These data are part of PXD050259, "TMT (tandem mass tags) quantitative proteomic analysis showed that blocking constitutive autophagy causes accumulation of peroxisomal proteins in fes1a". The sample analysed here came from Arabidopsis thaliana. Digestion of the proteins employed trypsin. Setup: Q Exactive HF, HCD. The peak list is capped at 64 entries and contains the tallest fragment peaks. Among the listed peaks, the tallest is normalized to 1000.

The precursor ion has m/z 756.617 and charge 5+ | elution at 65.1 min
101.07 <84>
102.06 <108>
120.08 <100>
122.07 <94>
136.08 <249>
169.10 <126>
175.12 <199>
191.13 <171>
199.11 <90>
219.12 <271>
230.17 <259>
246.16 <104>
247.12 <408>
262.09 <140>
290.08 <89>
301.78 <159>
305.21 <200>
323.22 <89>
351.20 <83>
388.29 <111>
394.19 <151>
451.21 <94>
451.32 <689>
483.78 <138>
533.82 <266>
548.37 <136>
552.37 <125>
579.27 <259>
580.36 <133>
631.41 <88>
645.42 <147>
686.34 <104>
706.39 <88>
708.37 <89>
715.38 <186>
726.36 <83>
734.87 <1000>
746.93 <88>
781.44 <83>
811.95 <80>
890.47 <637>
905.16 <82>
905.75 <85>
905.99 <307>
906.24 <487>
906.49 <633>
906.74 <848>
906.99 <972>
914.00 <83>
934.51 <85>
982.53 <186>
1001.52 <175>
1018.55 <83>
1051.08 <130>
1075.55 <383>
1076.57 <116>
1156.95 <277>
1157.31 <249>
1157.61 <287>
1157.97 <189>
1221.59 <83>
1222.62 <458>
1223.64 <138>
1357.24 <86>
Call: (+304.21)-AEEK(+304.21)PTVESVVEEETK(+304.21)DREETK(+304.21)
Posterior probability: 90%
Elemental formula: C138[13C]28H276N32[15N]8O57
Calculated monoisotopic mass: 3778.0630 Da
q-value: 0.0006
Precursor neutral mass: 3778.049 Da
Order not shown by the fragments: A1-K4, P5-E8, S9-V11, E14-D17, R18-E20
Labelled peaks:
* 102.06 = imm E
* 305.21 = intact tag
* 451.32 = y1
* 483.78 = y5^2+
* 533.82 = b4^2+
* 552.37 = y2
* 746.93 = b8^2+
* 781.44 = b9-H2O^2+
* 905.16 = y18^3+
* 1001.52 = y11^2+
* 1018.55 = b13^2+
* 1076.57 = b20^3+
* 1357.24 = y18^2+